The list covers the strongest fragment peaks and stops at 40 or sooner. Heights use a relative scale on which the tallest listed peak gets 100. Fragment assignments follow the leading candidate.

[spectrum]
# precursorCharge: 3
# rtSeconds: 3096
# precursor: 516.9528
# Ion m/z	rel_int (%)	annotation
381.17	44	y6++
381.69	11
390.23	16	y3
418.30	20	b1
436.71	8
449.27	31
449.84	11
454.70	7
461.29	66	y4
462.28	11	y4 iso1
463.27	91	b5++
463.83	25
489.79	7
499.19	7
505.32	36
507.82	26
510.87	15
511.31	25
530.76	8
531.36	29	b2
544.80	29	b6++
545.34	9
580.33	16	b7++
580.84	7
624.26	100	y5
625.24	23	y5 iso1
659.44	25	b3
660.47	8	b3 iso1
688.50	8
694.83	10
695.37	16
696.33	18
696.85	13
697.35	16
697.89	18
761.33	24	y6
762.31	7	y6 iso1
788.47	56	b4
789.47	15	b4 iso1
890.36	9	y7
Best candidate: (+304.21)-LLQEHYASQR - 99%
PTMs: a TMTpro tag on the N-terminus; Formula: C62[13C]7H110N18[15N]2O20; Theoretical neutral mass: 1547.8381 Da; Precursor error: -1.0 ppm; Organism: Streptomyces formicae; Residues whose order the peaks leave open: S8-R10

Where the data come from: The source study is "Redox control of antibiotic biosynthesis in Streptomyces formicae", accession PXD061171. In terms of species, the sample is from Streptomyces formicae. Peptides were produced with trypsin as the protease. Fragmentation by CID; spectra measured on Orbitrap Eclipse. Fragment m/z values are accurate only to about 0.5.